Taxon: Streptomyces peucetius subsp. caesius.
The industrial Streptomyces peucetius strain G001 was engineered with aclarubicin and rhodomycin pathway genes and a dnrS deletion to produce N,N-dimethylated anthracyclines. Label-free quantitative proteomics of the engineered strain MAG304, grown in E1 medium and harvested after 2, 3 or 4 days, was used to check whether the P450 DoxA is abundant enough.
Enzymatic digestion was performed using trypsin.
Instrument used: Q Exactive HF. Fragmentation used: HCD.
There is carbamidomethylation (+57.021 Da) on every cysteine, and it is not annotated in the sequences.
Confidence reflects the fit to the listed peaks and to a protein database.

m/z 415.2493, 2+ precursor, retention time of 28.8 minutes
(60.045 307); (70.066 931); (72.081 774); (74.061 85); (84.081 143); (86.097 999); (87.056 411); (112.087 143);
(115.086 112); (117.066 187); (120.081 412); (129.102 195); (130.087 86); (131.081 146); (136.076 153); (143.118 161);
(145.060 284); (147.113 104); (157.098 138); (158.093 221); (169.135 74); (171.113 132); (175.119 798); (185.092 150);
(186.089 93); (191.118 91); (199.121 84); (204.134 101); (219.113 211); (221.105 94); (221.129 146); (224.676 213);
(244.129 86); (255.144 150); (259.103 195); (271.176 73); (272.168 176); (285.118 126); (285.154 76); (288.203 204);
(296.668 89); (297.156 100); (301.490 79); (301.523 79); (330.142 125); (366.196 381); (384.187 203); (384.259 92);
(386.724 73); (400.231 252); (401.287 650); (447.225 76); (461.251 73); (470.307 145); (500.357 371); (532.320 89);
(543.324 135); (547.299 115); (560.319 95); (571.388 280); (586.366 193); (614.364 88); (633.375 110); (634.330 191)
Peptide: SGNAVLLR
P(correct): 99%
Next best: n/a
Modified residues: none; Formula: C35H64N12O11; Backbone bonds with an ion: 6 of 7; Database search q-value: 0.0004; Observed mass: 828.484 Da
Annotated peaks:
60.045: a1
72.081: V immonium
86.097: L/I immonium
87.056: N immonium
112.087: R-NH3 immonium
117.066: a2
143.118: int. AV-CO
145.060: b2
158.093: y1-NH3
171.113: int. AV
175.119: y1
186.089: int. NA
259.103: b3
271.176: y2-NH3
285.154: int. NAV
288.203: y2
330.142: b4
384.259: y3-NH3
401.287: y3
500.357: y4
571.388: y5